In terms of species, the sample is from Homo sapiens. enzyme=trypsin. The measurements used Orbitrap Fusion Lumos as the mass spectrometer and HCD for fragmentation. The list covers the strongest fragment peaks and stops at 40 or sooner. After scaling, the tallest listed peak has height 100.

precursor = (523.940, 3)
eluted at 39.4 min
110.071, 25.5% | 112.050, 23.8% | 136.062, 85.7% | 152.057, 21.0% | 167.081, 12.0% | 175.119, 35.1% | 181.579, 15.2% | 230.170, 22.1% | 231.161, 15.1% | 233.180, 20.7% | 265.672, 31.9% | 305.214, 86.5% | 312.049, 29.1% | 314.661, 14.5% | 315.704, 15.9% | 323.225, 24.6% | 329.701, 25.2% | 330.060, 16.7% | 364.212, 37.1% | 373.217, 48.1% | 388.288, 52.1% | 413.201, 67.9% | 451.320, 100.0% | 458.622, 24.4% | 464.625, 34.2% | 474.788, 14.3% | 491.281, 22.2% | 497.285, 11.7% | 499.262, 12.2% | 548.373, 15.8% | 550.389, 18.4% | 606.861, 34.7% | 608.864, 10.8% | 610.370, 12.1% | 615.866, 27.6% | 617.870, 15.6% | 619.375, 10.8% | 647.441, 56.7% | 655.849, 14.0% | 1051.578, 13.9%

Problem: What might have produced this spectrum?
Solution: [TMTpro]-RS[Phospho]QS[Phospho]PVK[TMTpro]
Confidence: very strong, 99%

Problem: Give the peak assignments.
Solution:
mz,ion
231.161,b1^2
265.672,b2-H3PO4^2
305.214,tag ion
314.661,b2^2
329.701,b3-H3PO4^2
413.201,b4-H3PO4^2
451.320,y1
491.281,parent-H3PO4^3
550.389,y2
647.441,y3

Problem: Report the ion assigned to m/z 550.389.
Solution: m/z 550.389 is labelled y2, which refers to the last 2 residues (VK), charge 1+.